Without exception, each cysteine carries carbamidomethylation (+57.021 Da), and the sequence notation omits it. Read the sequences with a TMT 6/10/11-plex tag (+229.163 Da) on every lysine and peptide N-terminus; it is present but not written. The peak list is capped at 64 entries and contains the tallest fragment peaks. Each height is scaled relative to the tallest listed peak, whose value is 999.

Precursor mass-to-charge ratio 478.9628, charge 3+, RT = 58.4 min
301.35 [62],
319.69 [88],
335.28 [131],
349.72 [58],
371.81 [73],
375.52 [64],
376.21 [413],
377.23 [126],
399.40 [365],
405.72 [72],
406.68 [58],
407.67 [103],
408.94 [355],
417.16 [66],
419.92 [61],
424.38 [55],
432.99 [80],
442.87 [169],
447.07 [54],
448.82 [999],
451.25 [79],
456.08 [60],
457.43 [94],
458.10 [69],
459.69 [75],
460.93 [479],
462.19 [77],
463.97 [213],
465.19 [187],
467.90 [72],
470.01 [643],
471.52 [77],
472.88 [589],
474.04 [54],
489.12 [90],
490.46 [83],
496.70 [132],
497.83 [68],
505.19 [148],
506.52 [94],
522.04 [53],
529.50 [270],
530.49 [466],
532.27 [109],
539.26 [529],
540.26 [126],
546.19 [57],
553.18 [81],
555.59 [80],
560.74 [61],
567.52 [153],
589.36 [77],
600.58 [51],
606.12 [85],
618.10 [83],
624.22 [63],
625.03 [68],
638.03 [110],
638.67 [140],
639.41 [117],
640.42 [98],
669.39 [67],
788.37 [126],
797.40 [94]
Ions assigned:
376.21,y1 +K
539.26,y2 +Y
319.69,y3^2+ +V
489.12,y6^2+ +PLQ
301.35,b1 +A
669.39,b5
335.28,b5^2+
797.40,b6 +Q
399.40,b6^2+
448.82,b7^2+ +V
530.49,b8^2+ +Y
472.88,parent-H2O^3+
377.23,y1 isotope
540.26,y2 isotope
Top candidate: ATGPLQVYK [confident, 98%]
Elemental formula: C61[13C]8H113N13[15N]2O17
Monoisotopic mass: 1433.8648 Da
Mass error: +1.2 ppm
Matched intensity: 41%
Backbone bonds with an ion: 6 of 8
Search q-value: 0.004
Stretches of unproven order: T2-G3, P4-L5

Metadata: Species listed for the study: Homo sapiens and Mus musculus. Sample conditions: material: hippocampus; tmt channels: Ubqln2 knockout and wild type littermates mixed; method: TMT10-plex SPS-MS3, Orbitrap Fusion; fraction: 2. Cleavage enzyme: trypsin. Frag. method: CID. MS2 resolution: low (0.5 m/z tolerance).